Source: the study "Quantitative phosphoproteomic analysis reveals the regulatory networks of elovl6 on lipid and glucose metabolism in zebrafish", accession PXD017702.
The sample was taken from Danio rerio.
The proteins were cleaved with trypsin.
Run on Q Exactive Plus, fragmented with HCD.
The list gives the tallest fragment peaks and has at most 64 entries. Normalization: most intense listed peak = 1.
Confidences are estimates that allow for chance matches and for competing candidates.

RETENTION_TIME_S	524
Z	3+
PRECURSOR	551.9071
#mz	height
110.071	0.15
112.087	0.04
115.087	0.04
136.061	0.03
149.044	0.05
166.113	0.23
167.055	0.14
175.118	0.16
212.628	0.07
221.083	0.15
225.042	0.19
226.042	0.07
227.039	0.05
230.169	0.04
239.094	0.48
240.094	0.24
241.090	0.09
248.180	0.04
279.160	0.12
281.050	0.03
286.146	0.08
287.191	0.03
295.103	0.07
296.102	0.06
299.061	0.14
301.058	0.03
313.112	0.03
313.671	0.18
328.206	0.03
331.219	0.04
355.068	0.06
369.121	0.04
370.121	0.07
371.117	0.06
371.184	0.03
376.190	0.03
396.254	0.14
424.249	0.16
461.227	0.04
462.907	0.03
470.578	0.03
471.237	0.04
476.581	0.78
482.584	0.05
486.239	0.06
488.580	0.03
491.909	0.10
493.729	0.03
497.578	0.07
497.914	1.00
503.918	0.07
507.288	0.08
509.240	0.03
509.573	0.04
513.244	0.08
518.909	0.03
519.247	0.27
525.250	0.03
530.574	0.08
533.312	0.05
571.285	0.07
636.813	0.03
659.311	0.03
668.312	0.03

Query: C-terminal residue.
It is arginine (R).

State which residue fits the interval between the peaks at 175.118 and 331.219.
Gap 156.101: arginine (R), residue mass 156.101.

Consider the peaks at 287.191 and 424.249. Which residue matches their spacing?
A gap of 137.058 fits histidine (H), residue mass 137.059.

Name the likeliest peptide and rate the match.
[TMT6plex]-GHM[Oxidation]PM[Oxidation]DS[Phospho]PERR, probability 99%

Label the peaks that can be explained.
{"519.247": "prec-H3PO4+++", "166.113": "y2++", "313.671": "y5-H3PO4++", "175.118": "y1+", "424.249": "b2+", "110.071": "imm. H", "396.254": "a2+", "279.160": "y4++", "507.288": "b3-CH4SO+", "286.146": "b3++", "530.574": "prec-CH4SO+++", "571.285": "b3+", "212.628": "b2++", "331.219": "y2+", "230.169": "cleaved tag", "112.087": "imm. R-NH3", "287.191": "b1+", "371.184": "y6-H3PO4++"}

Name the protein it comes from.
SLIT-ROBO Rho GTPase-activating protein 1 (srgap1a, A0A8M6Z228), residues 906 to 916.

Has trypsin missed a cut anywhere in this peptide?
1 altogether: after R10.